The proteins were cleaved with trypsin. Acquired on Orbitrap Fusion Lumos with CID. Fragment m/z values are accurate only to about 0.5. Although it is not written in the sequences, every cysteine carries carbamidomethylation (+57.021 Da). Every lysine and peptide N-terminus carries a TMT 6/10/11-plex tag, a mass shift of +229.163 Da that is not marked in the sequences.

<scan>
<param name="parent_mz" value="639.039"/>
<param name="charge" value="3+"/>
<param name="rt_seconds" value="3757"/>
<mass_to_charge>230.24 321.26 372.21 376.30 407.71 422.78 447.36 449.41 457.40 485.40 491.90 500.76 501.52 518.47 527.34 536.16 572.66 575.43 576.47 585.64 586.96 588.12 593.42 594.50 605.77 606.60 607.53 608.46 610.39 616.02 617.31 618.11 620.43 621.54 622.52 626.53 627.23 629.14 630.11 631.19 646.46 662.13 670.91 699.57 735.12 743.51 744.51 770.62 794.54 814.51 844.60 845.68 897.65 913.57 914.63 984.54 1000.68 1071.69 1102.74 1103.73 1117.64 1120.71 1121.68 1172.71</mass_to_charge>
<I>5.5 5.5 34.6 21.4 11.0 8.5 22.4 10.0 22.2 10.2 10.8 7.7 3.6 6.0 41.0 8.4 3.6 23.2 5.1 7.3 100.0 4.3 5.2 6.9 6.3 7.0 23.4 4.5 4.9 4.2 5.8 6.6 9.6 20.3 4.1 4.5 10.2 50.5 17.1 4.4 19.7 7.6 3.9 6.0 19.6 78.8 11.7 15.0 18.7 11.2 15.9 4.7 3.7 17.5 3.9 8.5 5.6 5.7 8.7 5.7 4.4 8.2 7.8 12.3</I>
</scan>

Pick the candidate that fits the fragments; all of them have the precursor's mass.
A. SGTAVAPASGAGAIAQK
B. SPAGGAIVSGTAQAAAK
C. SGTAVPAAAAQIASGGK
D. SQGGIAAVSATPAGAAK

SQGGIAAVSATPAGAAK (D). The matched b and y ions number 3 for A, 4 for B, 3 for C and 17 for D.

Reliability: confident, 99%
Peak labels: 586.96 y11++ or b11++; 743.51 y6 or b6; 527.34 b10-H2O++; 372.21 y6++ or b6++; 575.43 y4; 447.36 y2; 457.40 b8++; 376.30 y1; 646.46 y5; 735.12 b15++; 913.57 b8; 844.60 y7; 770.62 b16++; 1172.71 y11 or b11; 814.51 b7; 491.90 b9-H2O++; 485.40 b3-NH3; 449.41 y8-H2O++; 422.78 y7++; 536.16 b10++; 500.76 b9++; 699.57 b14++; 518.47 y3; 1071.69 b10; 1000.68 b9; 576.47 y4 iso1; 845.68 y7 iso1; 626.53 b12-H2O++; 914.63 b8 iso1; 670.91 b13++